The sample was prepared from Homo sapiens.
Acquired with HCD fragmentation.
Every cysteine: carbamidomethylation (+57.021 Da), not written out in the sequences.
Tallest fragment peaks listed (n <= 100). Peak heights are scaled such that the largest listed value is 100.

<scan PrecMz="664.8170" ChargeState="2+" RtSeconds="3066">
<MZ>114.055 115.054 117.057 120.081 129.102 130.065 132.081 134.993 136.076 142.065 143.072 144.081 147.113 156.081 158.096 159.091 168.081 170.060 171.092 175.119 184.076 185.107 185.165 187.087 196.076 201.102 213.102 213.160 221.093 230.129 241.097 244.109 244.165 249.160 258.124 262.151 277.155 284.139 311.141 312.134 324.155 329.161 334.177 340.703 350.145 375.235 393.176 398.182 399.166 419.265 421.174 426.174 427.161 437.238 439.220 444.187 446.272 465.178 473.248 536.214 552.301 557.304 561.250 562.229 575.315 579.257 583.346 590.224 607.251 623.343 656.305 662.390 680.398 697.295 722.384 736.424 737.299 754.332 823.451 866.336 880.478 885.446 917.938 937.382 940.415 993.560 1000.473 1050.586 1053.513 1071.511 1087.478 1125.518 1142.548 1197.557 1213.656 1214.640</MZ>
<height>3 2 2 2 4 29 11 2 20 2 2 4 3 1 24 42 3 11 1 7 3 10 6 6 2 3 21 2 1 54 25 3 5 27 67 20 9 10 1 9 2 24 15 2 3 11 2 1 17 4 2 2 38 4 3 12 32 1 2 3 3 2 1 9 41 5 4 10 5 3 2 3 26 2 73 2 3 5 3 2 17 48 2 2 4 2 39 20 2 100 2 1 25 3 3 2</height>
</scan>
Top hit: WAADYFEALSR
Match confidence: 99%
Modifications: none | Molecular formula: C62H85N15O18 | Theoretical neutral mass: 1327.6197 Da | Error: -0.2 ppm
Identified fragments: {"175.119": "y1", "262.151": "y2", "375.235": "y3", "446.272": "y4", "575.315": "y5", "722.384": "y6", "885.446": "y7", "1000.473": "y8", "1071.511": "y9", "1142.548": "y10", "258.124": "b2", "329.161": "b3", "444.187": "b4", "607.251": "b5", "557.304": "y5-H2O", "1125.518": "y10-NH3", "426.174": "b4-H2O", "230.129": "a2", "579.257": "a5", "656.305": "precursor-NH3 2+", "311.141": "int(YF)", "421.174": "int(AADY)", "120.081": "imm F", "136.076": "imm Y", "159.091": "imm W"}